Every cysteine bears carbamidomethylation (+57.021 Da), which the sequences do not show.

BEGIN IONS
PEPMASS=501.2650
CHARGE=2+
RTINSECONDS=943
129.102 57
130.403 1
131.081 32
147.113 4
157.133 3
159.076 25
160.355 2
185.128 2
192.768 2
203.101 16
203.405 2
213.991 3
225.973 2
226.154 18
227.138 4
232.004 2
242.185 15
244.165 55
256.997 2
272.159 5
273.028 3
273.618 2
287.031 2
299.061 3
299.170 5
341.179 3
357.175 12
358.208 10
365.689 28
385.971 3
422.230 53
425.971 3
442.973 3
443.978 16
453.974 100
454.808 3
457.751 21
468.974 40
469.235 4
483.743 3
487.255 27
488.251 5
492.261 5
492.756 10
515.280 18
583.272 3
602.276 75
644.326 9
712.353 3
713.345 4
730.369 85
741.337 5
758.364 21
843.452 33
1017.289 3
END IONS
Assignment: SALKDENPK
Confidence: high
Modified residues: none
Chemical formula: C42H72N12O16
Intensity explained: 74%
Protein match: Isoamyl acetate-hydrolyzing esterase 1 homolog (IAH1, Q2TAA2)
Organism: Homo sapiens
Fragment matches: 730.369 y6, 602.276 y5, 129.102 y1-H2O, 244.165 y2, 422.230 y7++, 843.452 y7, 131.081 a2, 365.689 y6++, 487.255 y4, 159.076 b2, 457.751 y8++, 758.364 b7, 226.154 y2-H2O, 515.280 b5, 242.185 internal LK, 357.175 y6-NH3++, 492.756 prec-NH3++, 358.208 y3, 644.326 b6, 272.159 b3, 492.261 prec-H2O++, 741.337 b7-NH3, 713.345 y6-NH3, 469.235 y4-H2O, 227.138 y2-NH3, 147.113 y1, 712.353 y6-H2O, 157.133 internal AL-CO, 341.179 y3-NH3, 185.128 internal AL

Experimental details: The sample analysed here came from Homo sapiens. For these spectra the fragmentation method was HCD.